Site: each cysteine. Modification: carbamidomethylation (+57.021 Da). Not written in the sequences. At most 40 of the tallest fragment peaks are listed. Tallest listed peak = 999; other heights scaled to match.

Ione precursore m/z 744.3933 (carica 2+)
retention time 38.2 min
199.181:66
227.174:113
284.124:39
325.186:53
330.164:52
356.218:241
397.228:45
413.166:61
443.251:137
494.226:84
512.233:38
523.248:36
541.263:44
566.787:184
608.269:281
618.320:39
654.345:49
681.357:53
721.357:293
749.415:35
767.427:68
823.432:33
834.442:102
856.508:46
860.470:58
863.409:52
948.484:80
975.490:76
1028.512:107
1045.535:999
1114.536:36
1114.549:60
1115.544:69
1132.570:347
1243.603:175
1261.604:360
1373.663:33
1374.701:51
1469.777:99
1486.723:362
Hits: {"LIESPNLLNEMSK": 0.99}
Formula: C64H110N16O22S | Calculated mass: 1486.7701 Da | Precursor error: +1.3 ppm | Explained intensity: 79% | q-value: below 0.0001 | Species: Caulobacter vibrioides
Assigned peaks:
- 1045.535: y9
- 1261.604: y11
- 1132.570: y10
- 721.357: y6
- 608.269: y5
- 356.218: b3
- 566.787: y10++
- 1243.603: y11-H2O
- 443.251: b4
- 227.174: b2
- 1028.512: y9-NH3
- 834.442: y7
- 494.226: y4
- 948.484: y8
- 1115.544: y10-NH3
- 767.427: b7
- 199.181: a2
- 1114.549: y10-H2O
- 325.186: internal PNL
- 681.357: internal PNLLNE
- 330.164: internal IES
- 1374.701: y12
- 654.345: b6
- 749.415: b7-H2O

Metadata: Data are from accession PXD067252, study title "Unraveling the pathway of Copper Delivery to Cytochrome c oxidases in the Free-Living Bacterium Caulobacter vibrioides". Source organism: Caulobacter vibrioides NA1000. Conditions of this sample: strain: NA1000; material: whole cells. The digest was prepared with trypsin. Measured on timsTOF Pro.